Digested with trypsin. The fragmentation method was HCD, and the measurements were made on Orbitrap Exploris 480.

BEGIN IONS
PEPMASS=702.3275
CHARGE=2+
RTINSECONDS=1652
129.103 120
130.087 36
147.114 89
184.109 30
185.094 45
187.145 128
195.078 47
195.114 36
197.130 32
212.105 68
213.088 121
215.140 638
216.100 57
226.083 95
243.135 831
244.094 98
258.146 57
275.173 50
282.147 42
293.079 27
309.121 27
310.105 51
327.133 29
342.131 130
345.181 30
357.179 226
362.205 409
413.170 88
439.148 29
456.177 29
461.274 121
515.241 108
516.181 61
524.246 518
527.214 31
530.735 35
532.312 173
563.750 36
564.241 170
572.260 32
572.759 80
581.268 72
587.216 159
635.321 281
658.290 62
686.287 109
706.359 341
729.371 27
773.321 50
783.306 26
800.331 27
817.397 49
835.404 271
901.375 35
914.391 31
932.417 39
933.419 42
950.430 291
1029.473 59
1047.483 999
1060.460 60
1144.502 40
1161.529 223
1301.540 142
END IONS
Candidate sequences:
1. LENPDEACAVSQK [99%]
Mods: none
Chemical formula: C57H94N16O23S
Theoretical neutral mass: 1402.6398 Da
Error: +0.4 ppm
Intensity explained: 85%
Bond coverage: 11 of 12
Residues the ladder does not order: L1-E2
Fragment annotation: 1047.483 y10 | 243.135 b2 | 215.140 a2 | 524.246 y10++ | 362.205 y3 | 706.359 y7 | 950.430 y9 | 635.321 y6 | 835.404 y8 | 357.179 b3 | 1161.529 y11 | 532.312 y5 | 587.216 int. PDEACA | 342.131 int. PDE | 213.088 int. PD | 461.274 y4 | 129.103 y1-H2O | 515.241 y10-H2O++ | 244.094 int. EN | 226.083 int. EN-H2O | 147.114 y1 | 413.170 int. PDEA | 572.759 y11-NH3++ | 581.268 y11++ | 212.105 int. NP | 516.181 int. PDEAC | 1029.473 y10-H2O | 216.100 int. SQ | 258.146 y2-NH3 | 275.173 y2 | 817.397 y8-H2O | 185.094 int. PD-CO | 933.419 y9-H2O M+1 | 1144.502 y11-NH3 | 932.417 y9-H2O | 130.087 y1-NH3 | 572.260 y11-H2O++ | 184.109 int. NP-CO | 345.181 y3-NH3 | 456.177 int. ENPD | 327.133 int. NPD